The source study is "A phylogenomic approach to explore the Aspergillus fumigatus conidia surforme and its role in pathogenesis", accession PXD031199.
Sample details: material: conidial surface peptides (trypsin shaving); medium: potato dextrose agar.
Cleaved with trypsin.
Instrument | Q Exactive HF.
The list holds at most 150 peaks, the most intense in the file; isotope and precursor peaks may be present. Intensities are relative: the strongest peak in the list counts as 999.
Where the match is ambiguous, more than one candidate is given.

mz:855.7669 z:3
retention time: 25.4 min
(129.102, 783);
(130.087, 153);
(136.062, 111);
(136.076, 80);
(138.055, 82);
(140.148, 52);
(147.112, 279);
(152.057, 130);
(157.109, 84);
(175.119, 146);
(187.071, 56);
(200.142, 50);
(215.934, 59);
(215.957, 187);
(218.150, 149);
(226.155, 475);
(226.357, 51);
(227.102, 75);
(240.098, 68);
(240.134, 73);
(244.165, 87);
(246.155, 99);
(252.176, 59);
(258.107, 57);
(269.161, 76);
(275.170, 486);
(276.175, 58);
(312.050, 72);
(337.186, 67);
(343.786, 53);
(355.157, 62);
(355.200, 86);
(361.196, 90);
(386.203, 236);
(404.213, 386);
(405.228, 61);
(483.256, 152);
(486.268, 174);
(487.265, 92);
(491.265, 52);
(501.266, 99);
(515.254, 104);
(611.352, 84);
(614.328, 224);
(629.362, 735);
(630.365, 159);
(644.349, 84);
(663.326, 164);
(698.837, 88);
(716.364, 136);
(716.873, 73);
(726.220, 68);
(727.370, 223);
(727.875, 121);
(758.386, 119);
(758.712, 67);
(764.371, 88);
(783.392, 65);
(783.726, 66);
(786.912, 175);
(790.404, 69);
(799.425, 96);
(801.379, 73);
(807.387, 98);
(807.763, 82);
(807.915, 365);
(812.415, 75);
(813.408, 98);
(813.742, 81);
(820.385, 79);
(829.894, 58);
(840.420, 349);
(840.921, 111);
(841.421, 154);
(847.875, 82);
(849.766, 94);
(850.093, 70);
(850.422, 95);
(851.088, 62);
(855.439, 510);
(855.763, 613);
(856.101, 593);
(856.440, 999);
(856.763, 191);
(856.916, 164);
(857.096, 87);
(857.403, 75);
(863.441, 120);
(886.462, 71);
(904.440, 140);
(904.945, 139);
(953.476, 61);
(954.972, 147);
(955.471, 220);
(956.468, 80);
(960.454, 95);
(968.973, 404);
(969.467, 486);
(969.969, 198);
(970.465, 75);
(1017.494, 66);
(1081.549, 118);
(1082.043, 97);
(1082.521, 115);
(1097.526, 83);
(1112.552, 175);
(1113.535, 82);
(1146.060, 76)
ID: RLSEQPEERAEKPEQEPKEGAK
Certainty: high, 99%
Close rivals: none in contention
PTMs: none | Calculated monoisotopic mass: 2564.2831 Da | Precursor mass error: -1.6 ppm | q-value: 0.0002 | Measured neutral mass: 2564.279 Da | Order not fixed by the main ion series: R1-E4, P6-E7, E8-E11, P13-E14
Assigned peaks:
- 147.112: y1 +K
- 218.150: y2 +A
- 275.170: y3 +G
- 404.213: y4 +E
- 629.362: y6 +PK
- 886.462: y8 +QE
- 1112.552: y10 +PE
- 863.441: y15++
- 486.268: b4
- 614.328: b5 +Q
- 840.420: b7 +PE
- 663.326: b11++
- 727.370: b12++ +K
- 904.440: b15++ +PEQ
- 968.973: b16++ +E
- 1017.494: b17++ +P
- 1081.549: b18++ +K
- 1146.060: b19++ +E
- 129.102: y1-H2O
- 130.087: y1-NH3
- 386.203: y4-H2O
- 611.352: y6-H2O
- 790.404: y14-NH3++
- 960.454: b16-NH3++
- 849.766: precursor-H2O+++
- 855.763: precursor+++
- 187.071: internal-EG
- 226.155: internal-KP
- 227.102: internal-PE
- 240.098: internal-EQ-H2O
- 258.107: internal-EQ
- 483.256: internal-KPEQ
- 276.175: y3 isotope
- 630.365: y6 isotope
- 727.875: b12++ isotope
- 841.421: b7 isotope
- 850.093: precursor-H2O+++ isotope
- 850.422: precursor-H2O+++ 2nd isotope
- 856.101: precursor+++ isotope
- 856.440: precursor+++ 2nd isotope
- 904.945: b15++ isotope
- 969.467: b16++ isotope
- 969.969: b16++ 2nd isotope
- 970.465: b16++ 3rd isotope
- 1082.043: b18++ isotope